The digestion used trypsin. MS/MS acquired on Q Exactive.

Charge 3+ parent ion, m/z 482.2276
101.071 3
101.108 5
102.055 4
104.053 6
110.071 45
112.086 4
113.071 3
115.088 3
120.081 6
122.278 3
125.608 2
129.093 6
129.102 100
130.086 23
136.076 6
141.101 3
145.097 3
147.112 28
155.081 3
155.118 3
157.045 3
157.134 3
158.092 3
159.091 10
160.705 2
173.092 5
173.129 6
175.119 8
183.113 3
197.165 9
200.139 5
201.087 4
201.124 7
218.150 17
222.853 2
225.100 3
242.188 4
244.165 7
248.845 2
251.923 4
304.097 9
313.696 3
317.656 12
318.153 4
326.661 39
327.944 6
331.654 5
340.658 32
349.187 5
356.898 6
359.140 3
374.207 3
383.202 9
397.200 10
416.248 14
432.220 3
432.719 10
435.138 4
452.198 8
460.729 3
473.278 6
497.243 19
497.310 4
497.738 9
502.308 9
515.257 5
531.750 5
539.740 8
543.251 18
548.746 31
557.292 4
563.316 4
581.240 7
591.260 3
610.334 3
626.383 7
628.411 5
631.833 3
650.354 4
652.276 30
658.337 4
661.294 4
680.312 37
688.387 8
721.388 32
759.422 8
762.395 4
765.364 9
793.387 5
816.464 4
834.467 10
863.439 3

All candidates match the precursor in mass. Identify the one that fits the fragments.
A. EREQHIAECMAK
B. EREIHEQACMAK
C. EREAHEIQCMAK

The answer is A. Ion matches (b and y): 15 for A, 6 for B and 6 for C.

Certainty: 98%
Fragment matches: imm(Q) (101.07), imm(K) (101.11), a1 (102.06), imm(M) (104.05), imm(H) (110.07), imm(R-NH3) (112.09), y1-H2O (129.10), y1-NH3 (130.09), y1 (147.11), int AE-CO (173.09), y2-H2O (200.14), int AE (201.09), y2-NH3 (201.12), y2 (218.15), int AEC (304.10), b5-H2O 2+ (331.65), b5 2+ (340.66), y3 (349.19), b6 2+ (397.20), b7 2+ (432.72), int AECM (435.14), y4 (452.20), b8 2+ (497.24), a4 (515.26), b9-H2O 2+ (539.74), b4 (543.25), b9 2+ (548.75), y5 (581.24), y6 (652.28), b5 (680.31), y7 (765.36), b6 (793.39)